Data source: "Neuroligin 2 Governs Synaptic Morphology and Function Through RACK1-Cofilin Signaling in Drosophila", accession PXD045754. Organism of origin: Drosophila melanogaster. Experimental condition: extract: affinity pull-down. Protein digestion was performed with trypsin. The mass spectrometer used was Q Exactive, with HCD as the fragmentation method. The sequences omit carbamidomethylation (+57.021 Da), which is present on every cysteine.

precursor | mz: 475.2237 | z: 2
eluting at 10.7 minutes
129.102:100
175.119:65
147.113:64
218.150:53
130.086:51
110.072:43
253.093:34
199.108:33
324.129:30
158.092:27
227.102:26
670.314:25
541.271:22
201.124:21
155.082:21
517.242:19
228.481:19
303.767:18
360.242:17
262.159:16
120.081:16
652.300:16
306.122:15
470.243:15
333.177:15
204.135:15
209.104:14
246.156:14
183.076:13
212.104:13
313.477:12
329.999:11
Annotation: {"129.102": "y1-H2O", "147.113": "y1", "218.150": "y2", "130.086": "y1-NH3", "110.072": "Imm-H", "253.093": "int. HD", "199.108": "int. PE-CO", "324.129": "int. AHD", "227.102": "int. PE", "670.314": "y6", "541.271": "y5", "201.124": "y2-NH3", "155.082": "a2", "652.300": "y6-H2O", "333.177": "y3", "209.104": "int. AH", "183.076": "b2"}
Putative peptide: (pyro)-QAPEAHDAK (confidence 0.99)
PTMs: cyclisation to pyroglutamate on the N-terminus
Chemical formula: C40H60N12O15
Calculated mass: 948.4301 Da
Error: +2.9 ppm
Explained intensity: 67%
Backbone bonds with an ion: 6 of 8
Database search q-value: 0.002
Source protein: GH07049p (Dmel\CG6409, Q9VTC3)
Location: 159-167
Precursor neutral mass: 948.433 Da